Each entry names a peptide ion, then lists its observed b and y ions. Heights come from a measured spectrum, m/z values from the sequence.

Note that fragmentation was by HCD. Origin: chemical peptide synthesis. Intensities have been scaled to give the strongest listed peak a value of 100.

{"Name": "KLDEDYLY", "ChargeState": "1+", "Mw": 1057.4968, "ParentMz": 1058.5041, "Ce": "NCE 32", "mass": [182.081, 242.186, 295.165, 357.213, 486.256, 601.283, 764.346, 877.430, 930.409], "intensity": [3, 12, 7, 43, 38, 100, 72, 84, 2], "ann": ["y(1)", "b(2)", "y(2)", "b(3)", "b(4)", "b(5)", "b(6)", "b(7)", "y(7)"]}

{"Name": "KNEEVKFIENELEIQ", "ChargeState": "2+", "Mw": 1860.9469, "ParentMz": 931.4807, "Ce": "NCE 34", "mass": [147.076, 260.160, 372.188, 389.203, 494.777, 501.230, 559.298, 600.299, 680.841, 728.394, 737.383, 745.373, 801.904, 858.446, 875.462, 987.499, 988.546, 1117.589, 1231.632, 1360.674, 1473.758, 1602.801], "intensity": [100, 61, 17, 2, 2, 14, 6, 52, 30, 30, 17, 7, 14, 13, 22, 3, 20, 17, 8, 10, 4, 3], "ann": ["y(1)", "y(2)", "b(3)", "y(3)", "b(8)++", "b(4)", "b(9)++", "b(5)", "b(11)++", "b(6)", "b(12)++", "y(6)", "b(13)++", "b(14)++", "b(7)", "y(8)", "b(8)", "b(9)", "b(10)", "b(11)", "b(12)", "b(13)"]}

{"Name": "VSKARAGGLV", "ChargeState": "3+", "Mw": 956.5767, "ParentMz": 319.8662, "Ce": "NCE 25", "mass": [118.086, 187.108, 231.170, 307.193, 335.703, 364.214, 420.756, 429.761, 613.378, 643.389, 727.421], "intensity": [100, 20, 2, 1, 2, 40, 38, 5, 1, 3, 63], "ann": ["y(1)", "b(2)", "y(2)", "b(6)++", "b(7)++", "b(8)++", "b(9)++", "y(9)++", "b(6)", "y(7)", "b(8)"]}

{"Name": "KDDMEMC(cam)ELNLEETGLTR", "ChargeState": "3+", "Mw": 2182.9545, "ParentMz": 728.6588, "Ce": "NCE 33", "mass": [175.119, 244.129, 276.167, 359.156, 389.251, 446.272, 490.197, 520.180, 547.320, 573.312, 619.239, 676.362, 690.286, 750.280, 805.405, 910.310, 918.489, 1032.532, 1039.353, 1145.616, 1152.437, 1266.480], "intensity": [95, 8, 19, 4, 8, 42, 7, 4, 63, 4, 30, 99, 8, 37, 100, 17, 38, 36, 33, 7, 12, 9], "ann": ["y(1)", "b(2)", "y(2)", "b(3)", "y(3)", "y(4)", "b(4)", "b(8)++", "y(5)", "y(10)++", "b(5)", "y(6)", "b(11)++", "b(6)", "y(7)", "b(7)", "y(8)", "y(9)", "b(8)", "y(10)", "b(9)", "b(10)"]}

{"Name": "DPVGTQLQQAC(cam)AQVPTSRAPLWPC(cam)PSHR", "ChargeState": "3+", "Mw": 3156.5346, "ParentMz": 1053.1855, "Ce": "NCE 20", "mass": [175.119, 213.087, 312.155, 369.177, 470.216, 470.225, 598.283, 711.367, 753.346, 831.420, 839.426, 880.954, 939.425, 944.984, 967.484, 980.502, 1004.997, 1038.521, 1053.523, 1060.517, 1096.036, 1110.066, 1149.562, 1160.065, 1203.105, 1224.095, 1280.637, 1344.666, 1397.648, 1423.700, 1496.716], "intensity": [1, 1, 1, 1, 1, 1, 1, 1, 1, 3, 1, 1, 1, 1, 1, 1, 1, 1, 100, 1, 1, 1, 1, 1, 1, 1, 1, 1, 1, 1, 1], "ann": ["y(1)", "b(2)", "b(3)", "b(4)", "y(7)++", "b(5)", "b(6)", "b(7)", "y(6)", "y(14)++", "b(8)", "y(15)++", "y(7)", "y(16)++", "b(9)", "y(17)++", "b(19)++", "b(10)", "b(20)++", "y(18)++", "y(19)++", "b(21)++", "y(9)", "y(20)++", "b(22)++", "y(21)++", "y(22)++", "y(23)++", "b(13)", "y(25)++", "b(14)"]}

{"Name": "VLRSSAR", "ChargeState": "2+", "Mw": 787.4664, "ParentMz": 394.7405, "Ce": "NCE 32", "mass": [175.119, 213.160, 288.664, 345.206, 369.261, 420.220, 543.325, 614.362], "intensity": [100, 18, 16, 11, 13, 51, 10, 35], "ann": ["y(1)", "b(2)", "y(5)++", "y(6)++", "b(3)", "y(4)", "b(5)", "b(6)"]}

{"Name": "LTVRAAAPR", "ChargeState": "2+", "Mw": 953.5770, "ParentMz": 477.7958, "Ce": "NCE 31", "mass": [175.119, 215.139, 272.172, 306.695, 321.196, 343.209, 370.730, 414.246, 421.254, 470.309, 485.283, 541.346, 612.383, 683.420, 780.473], "intensity": [46, 27, 16, 2, 6, 10, 15, 30, 9, 18, 71, 2, 20, 100, 23], "ann": ["y(1)", "b(2)", "y(2)", "b(6)++", "y(6)++", "y(3)", "y(7)++", "y(4)", "y(8)++", "b(4)", "y(5)", "b(5)", "b(6)", "b(7)", "b(8)"]}

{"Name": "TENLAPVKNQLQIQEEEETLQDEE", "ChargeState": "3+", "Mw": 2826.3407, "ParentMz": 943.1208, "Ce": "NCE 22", "mass": [148.060, 231.098, 277.103, 345.140, 392.130, 458.225, 520.189, 529.262, 604.835, 633.273, 668.865, 725.407, 734.320, 789.436, 853.957, 863.363, 918.479, 983.000, 1047.521, 1098.045, 1121.448, 1150.050, 1154.587, 1218.616, 1276.130, 1340.651, 1378.549, 1449.806], "intensity": [43, 7, 30, 11, 57, 41, 73, 70, 29, 33, 68, 63, 30, 22, 35, 9, 24, 28, 61, 63, 9, 100, 43, 70, 40, 12, 26, 9], "ann": ["y(1)", "b(2)", "y(2)", "b(3)", "y(3)", "b(4)", "y(4)", "b(5)", "b(11)++", "y(5)", "b(12)++", "b(13)++", "y(6)", "b(14)++", "b(15)++", "y(7)", "b(16)++", "b(17)++", "b(18)++", "b(19)++", "y(9)", "y(19)++", "b(20)++", "b(21)++", "b(22)++", "b(23)++", "y(11)", "b(13)"]}

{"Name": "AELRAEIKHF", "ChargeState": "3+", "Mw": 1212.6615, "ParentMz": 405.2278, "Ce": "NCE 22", "mass": [166.086, 201.087, 235.640, 271.158, 272.666, 303.145, 314.171, 335.680, 431.240, 450.756, 470.272, 507.298, 524.799, 544.324, 571.819, 670.352, 744.404, 783.436, 911.531], "intensity": [9, 16, 1, 1, 15, 9, 1, 2, 2, 5, 2, 100, 8, 3, 49, 10, 1, 1, 2], "ann": ["y(1)", "b(2)", "b(4)++", "b(5)++", "y(4)++", "y(2)", "b(3)", "b(6)++", "y(3)", "y(7)++", "b(4)", "y(8)++", "b(9)++", "y(4)", "y(9)++", "b(6)", "y(6)", "b(7)", "b(8)"]}

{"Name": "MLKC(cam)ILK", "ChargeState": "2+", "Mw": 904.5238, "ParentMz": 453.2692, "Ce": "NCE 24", "mass": [147.113, 245.132, 260.197, 323.674, 331.207, 373.227, 373.281, 380.216, 387.749, 533.257, 533.312, 646.341, 661.407, 759.426, 774.491], "intensity": [38, 31, 11, 1, 20, 2, 4, 1, 35, 5, 27, 14, 100, 18, 41], "ann": ["y(1)", "b(2)", "y(2)", "b(5)++", "y(5)++", "b(3)", "y(3)", "b(6)++", "y(6)++", "b(4)", "y(4)", "b(5)", "y(5)", "b(6)", "y(6)"]}

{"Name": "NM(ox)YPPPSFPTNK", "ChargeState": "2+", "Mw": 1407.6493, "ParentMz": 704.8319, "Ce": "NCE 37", "mass": [147.113, 261.156, 262.086, 395.708, 425.149, 444.235, 459.256, 492.761, 606.325, 693.357, 790.409, 887.462, 984.515, 1147.578], "intensity": [14, 7, 100, 4, 6, 9, 26, 6, 7, 4, 17, 51, 37, 6], "ann": ["y(1)", "y(2)", "b(2)", "y(7)++", "b(3)", "y(8)++", "y(4)", "y(9)++", "y(5)", "y(6)", "y(7)", "y(8)", "y(9)", "y(10)"]}

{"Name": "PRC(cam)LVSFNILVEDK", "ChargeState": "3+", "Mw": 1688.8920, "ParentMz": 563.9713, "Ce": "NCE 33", "mass": [147.113, 254.161, 262.140, 264.142, 313.676, 357.192, 391.182, 414.192, 487.747, 490.251, 527.276, 544.289, 603.335, 626.344, 713.376, 716.419, 830.462, 860.445, 974.488, 977.530, 1064.562], "intensity": [36, 5, 32, 16, 9, 15, 38, 13, 34, 74, 49, 13, 100, 41, 47, 30, 33, 20, 44, 10, 12], "ann": ["y(1)", "b(2)", "y(2)", "b(4)++", "b(5)++", "b(6)++", "y(3)", "b(3)", "b(8)++", "y(4)", "b(4)", "b(9)++", "y(5)", "b(5)", "b(6)", "y(6)", "y(7)", "b(7)", "b(8)", "y(8)", "y(9)"]}